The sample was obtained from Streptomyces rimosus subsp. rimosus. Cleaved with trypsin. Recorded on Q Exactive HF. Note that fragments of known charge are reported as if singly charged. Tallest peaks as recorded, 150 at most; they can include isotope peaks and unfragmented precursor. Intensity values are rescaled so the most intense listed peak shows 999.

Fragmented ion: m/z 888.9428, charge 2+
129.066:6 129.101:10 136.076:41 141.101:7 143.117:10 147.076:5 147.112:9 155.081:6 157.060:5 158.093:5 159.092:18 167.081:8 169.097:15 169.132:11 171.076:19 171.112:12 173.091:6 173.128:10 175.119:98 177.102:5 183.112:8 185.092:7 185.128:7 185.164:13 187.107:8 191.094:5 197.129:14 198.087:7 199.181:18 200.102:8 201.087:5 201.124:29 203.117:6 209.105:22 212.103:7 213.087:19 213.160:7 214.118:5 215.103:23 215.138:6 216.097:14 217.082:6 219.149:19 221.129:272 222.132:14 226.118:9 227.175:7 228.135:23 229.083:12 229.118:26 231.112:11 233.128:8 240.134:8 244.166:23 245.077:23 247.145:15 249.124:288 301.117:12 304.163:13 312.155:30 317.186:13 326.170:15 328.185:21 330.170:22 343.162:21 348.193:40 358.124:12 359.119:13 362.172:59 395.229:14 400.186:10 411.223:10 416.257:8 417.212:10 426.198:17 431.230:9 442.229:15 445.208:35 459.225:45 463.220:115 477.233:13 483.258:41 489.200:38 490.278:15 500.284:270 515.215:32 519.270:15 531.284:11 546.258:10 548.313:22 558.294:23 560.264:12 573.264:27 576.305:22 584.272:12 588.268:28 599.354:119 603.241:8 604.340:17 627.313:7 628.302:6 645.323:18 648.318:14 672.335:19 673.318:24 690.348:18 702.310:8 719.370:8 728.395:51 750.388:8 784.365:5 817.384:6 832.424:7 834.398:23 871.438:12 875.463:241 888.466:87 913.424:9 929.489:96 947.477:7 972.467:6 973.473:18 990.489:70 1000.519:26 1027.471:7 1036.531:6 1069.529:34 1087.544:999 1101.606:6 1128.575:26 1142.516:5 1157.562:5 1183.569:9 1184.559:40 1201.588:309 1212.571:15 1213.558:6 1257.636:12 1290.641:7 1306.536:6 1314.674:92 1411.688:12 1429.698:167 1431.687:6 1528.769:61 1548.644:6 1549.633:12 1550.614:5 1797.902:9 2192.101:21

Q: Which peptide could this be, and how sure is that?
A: {"TFVDLNPDFEVPVER": "almost certain, 99%"}

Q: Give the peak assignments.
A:
  158.093 y1-NH3
  169.132 VP-CO internal
  175.119 y1
  185.092 PD-CO internal
  187.107 VD-CO internal
  197.129 VP internal
  201.124 DL-CO internal
  212.103 NP internal
  213.087 PD internal
  215.103 VD internal
  219.149 FV-CO internal
  221.129 a2
  222.132 a2 iso1
  228.135 LN internal
  229.118 DL internal
  231.112 b2-H2O
  247.145 FV internal
  249.124 b2
  304.163 y2
  326.170 EVP internal
  328.185 VDL internal
  343.162 DLN internal
  348.193 b3
  362.172 FVD internal
  442.229 VDLN internal
  445.208 b4-H2O
  463.220 b4
  483.258 y4-NH3
  489.200 PDFE internal
  500.284 y4
  548.313 a5
  558.294 b5-H2O
  576.305 b5
  588.268 PDFEV internal
  599.354 y5
  672.335 b6-H2O
  673.318 b6-NH3
  690.348 b6
  728.395 y6
  875.463 y7
  973.473 y8-NH3
  990.489 y8
  1069.529 y9-H2O
  1087.544 y9
  1183.569 y10-H2O
  1184.559 y10-NH3
  1201.588 y10
  1314.674 y11
  1411.688 y12-H2O
  1429.698 y12
  1528.769 y13

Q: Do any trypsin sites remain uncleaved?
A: No site was missed.

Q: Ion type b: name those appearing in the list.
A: b2, b3, b4, b5 and b6.

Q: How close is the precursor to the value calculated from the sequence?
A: Theoretical m/z = 888.9438, thus error = -1.1 ppm.